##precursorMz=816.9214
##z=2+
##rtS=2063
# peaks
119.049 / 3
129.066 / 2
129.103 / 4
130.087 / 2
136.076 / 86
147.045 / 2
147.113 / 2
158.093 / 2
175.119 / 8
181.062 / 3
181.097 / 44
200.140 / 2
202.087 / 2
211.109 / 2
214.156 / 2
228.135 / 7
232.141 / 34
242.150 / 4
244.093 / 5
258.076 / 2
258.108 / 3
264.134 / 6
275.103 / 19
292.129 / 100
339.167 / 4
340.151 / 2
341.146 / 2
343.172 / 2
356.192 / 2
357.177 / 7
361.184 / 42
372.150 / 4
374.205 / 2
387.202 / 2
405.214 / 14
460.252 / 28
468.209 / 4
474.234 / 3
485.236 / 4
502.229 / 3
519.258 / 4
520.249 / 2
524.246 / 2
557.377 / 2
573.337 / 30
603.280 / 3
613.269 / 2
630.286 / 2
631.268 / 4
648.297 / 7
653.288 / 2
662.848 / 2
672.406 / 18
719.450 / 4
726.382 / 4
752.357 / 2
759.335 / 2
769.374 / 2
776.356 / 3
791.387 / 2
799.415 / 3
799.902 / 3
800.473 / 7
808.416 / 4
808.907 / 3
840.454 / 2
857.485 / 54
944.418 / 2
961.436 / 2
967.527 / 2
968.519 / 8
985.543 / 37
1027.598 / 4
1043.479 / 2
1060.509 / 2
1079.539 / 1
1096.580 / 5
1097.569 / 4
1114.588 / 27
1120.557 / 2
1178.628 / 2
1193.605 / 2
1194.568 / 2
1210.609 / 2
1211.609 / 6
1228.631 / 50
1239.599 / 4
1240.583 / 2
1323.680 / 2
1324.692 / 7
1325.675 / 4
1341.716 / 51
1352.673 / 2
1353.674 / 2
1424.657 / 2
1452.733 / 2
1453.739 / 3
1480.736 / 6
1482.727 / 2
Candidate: YQLNEQGQVLVEGR (prob. 0.99)
Mods: none
Precursor mass error: +0.9 ppm
Bonds covered: 11 of 13
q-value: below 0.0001
From protein: Phosphoenolpyruvate synthase (ppsA, A0A6L9JID2)
Order not shown by the fragments: Y1-Q2, G7-Q8
What each peak is: [(136.076, "imm Y"), (158.093, "y1-NH3"), (175.119, "y1"), (200.140, "internal LN-CO"), (214.156, "internal QL-CO"), (228.135, "internal LN"), (232.141, "y2"), (242.150, "internal QL"), (244.093, "internal NE"), (258.108, "internal EQ"), (264.134, "a2"), (275.103, "b2-NH3"), (292.129, "b2"), (339.167, "internal LNE-H2O"), (343.172, "y3-H2O"), (356.192, "internal QLN"), (357.177, "internal LNE"), (361.184, "y3"), (372.150, "internal NEQ"), (387.202, "b3-H2O"), (405.214, "b3"), (460.252, "y4"), (485.236, "internal QLNE"), (502.229, "b4-NH3"), (519.258, "b4"), (573.337, "y5"), (630.286, "b5-H2O"), (631.268, "b5-NH3"), (648.297, "b5"), (662.848, "y12-NH3 2+"), (672.406, "y6"), (726.382, "y13-H2O 2+"), (759.335, "b6-NH3"), (776.356, "b6"), (808.416, "p-NH3 2+"), (808.907, "p-NH3 2+ 13C"), (840.454, "y8-NH3"), (857.485, "y8"), (944.418, "b8-NH3"), (961.436, "b8"), (967.527, "y9-H2O"), (968.519, "y9-NH3"), (985.543, "y9"), (1043.479, "b9-NH3"), (1060.509, "b9"), (1096.580, "y10-H2O"), (1097.569, "y10-NH3"), (1114.588, "y10"), (1210.609, "y11-H2O"), (1211.609, "y11-NH3"), (1228.631, "y11"), (1324.692, "y12-NH3"), (1325.675, "y12-NH3 13C"), (1341.716, "y12")]

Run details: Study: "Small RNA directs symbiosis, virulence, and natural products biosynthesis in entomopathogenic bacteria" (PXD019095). Organism of origin: Photorhabdus laumondii. Proteolysis: trypsin. Recorded on Q Exactive.